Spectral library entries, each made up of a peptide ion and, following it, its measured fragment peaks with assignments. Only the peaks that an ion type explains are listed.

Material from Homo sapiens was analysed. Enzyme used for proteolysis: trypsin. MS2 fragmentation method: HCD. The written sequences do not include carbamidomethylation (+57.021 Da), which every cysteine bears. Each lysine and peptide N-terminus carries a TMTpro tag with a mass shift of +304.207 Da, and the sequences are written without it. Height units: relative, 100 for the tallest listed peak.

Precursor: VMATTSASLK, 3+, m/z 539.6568
159.076 8 int(SA)
228.097 9 int(SAS-H2O)
246.108 4 int(SAS)
305.215 7 tag ion
376.288 7 a1
404.283 36 b1
451.320 100 y1
535.323 54 b2
564.404 31 y2
578.366 6 a3
606.360 76 b3
651.436 42 y3
689.398 25 b4-H2O
707.408 32 b4
722.473 11 y4
790.444 13 b5-H2O
808.453 9 b5
809.512 6 y5
877.475 12 b6-H2O
1035.545 9 b8-H2O
Certainty: 0.99